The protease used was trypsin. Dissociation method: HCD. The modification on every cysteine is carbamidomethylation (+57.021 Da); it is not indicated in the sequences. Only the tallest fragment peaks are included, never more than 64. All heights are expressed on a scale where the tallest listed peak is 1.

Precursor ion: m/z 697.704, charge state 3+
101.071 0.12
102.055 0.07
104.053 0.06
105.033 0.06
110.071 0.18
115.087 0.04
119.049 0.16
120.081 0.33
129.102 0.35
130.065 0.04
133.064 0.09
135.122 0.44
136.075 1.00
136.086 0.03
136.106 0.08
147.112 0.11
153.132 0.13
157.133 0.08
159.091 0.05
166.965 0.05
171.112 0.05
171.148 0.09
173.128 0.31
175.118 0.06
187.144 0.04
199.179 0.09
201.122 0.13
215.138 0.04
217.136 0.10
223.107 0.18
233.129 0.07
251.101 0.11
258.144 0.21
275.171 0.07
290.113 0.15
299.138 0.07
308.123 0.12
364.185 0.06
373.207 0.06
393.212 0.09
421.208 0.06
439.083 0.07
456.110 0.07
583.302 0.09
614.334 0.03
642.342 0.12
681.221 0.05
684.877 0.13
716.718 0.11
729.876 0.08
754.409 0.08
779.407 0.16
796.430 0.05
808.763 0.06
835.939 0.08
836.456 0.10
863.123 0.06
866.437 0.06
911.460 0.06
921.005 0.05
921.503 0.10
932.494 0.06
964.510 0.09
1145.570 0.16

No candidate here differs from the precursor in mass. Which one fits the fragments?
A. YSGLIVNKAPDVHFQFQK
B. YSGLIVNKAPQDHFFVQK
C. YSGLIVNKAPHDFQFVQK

The answer is YSGLIVNKAPHDFQFVQK, option C. b and y ions matched: 11 for A, 11 for B and 13 for C.

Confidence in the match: 0.99
Peak assignments:
- 147.11: y1
- 275.17: y2
- 796.43: y6
- 911.46: y7
- 1145.57: y9
- 729.88: y12 2+
- 779.41: y13 2+
- 835.94: y14 2+
- 921.01: y16 2+
- 614.33: y16 3+
- 964.51: y17 2+
- 251.10: b2
- 308.12: b3
- 421.21: b4
- 129.10: y1-H2O
- 258.14: y2-NH3
- 290.11: b3-H2O
- 223.11: a2
- 393.21: a4
- 171.11: int. GL
- 101.07: imm(Q)
- 110.07: imm(H)
- 120.08: imm(F)
- 136.08: imm(Y)
- 921.50: y16 2+ isotope